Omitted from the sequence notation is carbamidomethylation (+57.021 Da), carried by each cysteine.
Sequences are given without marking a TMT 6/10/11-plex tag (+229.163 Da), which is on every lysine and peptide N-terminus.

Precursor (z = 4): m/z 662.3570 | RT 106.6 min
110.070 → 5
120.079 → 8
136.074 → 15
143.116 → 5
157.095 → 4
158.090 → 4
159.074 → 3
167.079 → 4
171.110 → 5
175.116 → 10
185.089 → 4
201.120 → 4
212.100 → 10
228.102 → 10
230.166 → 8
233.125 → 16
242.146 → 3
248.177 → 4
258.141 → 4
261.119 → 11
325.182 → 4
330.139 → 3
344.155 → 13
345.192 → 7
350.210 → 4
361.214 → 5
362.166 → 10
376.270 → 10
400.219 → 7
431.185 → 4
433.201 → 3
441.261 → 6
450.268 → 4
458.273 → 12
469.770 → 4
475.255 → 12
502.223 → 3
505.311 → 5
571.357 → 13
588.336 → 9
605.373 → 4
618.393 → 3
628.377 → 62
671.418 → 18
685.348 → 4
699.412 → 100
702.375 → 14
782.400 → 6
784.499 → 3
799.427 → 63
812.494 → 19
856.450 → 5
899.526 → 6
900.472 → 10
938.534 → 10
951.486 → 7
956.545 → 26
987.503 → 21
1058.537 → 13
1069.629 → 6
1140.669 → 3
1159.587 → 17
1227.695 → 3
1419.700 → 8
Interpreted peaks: b5 699.41, y7 799.43, b4 628.38, b8 956.55, y9 987.50, b6 812.49, a5 671.42, y11 1159.59, internal PY-CO 233.13, immonium Y 136.07, y6 702.38, y10 1058.54, internal PYT-H2O 344.16, b3 571.36, y4 475.26, b2 458.27, internal PY 261.12, y8 900.47, internal PYT 362.17, b8-H2O 938.53, internal PN 212.10, y1 175.12, y5 588.34, cleaved tag 230.17, y13 1419.70, b1 345.19, y7^2 400.22, b9 1069.63, b7 899.53, y7-NH3 782.40, internal LG 171.11, y3 361.21, internal LG-CO 143.12, internal SP 185.09, internal PNI 325.18, internal IS 201.12, y6-NH3 685.35, internal SP-CO 157.10, internal ISG 258.14, internal SP-H2O 167.08, y1-NH3 158.09, a6 784.50, internal AS 159.07, b11 1227.70, internal LGA 242.15, internal PYTA 433.20, b10 1140.67
Putative peptide: DLLGAISGIASPYTASTPNINSVR
Reliability: 0.99
Modifications: only the fixed ones
Calculated mass: 2645.4227 Da
Mass error: -9.0 ppm
Share of listed intensity explained: 87%
Bond coverage: 21 of 23
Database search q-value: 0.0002
From protein: Dedicator of cytokinesis protein 9 (Dock9, Q8BIK4)
Position in protein: 1234-1257
Organism: Mus musculus
Observed mass: 2645.399 Da
Order taken from the database: P12-Y13, S22-V23

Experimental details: The biological source of the sample is Mus musculus. Recorded for this sample: run type: fraction series; material: striatum; mixed conditions: vehicle + L-dopa and sitagliptin + L-dopa; fraction: fraction 07. Digest: trypsin. Instrument: Orbitrap Exploris 240; fragmentation: HCD.